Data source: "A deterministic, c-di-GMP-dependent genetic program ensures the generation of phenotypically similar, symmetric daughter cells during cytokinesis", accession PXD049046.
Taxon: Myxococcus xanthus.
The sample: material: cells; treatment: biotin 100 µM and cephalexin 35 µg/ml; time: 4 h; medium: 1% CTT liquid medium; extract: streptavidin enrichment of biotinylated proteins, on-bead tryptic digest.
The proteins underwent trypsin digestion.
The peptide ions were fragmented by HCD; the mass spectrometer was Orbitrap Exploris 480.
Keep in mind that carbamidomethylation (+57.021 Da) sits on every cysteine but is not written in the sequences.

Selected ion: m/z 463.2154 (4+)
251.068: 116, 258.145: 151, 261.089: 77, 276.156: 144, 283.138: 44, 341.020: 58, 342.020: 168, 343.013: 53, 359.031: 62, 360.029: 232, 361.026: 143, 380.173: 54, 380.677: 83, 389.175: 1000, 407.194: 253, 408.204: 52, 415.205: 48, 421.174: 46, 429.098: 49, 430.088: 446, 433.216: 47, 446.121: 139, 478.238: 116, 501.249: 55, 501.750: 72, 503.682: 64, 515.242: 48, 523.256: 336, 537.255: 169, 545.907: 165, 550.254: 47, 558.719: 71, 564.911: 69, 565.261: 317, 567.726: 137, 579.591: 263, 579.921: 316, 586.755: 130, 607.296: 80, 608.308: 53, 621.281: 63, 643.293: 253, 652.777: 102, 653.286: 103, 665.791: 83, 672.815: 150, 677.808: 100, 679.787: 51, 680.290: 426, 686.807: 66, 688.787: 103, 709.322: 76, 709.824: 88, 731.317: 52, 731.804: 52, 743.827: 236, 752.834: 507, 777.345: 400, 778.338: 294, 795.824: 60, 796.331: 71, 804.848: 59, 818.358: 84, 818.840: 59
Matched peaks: no ion series assigned
Leading candidate: none found
Precursor neutral mass: 1848.832 Da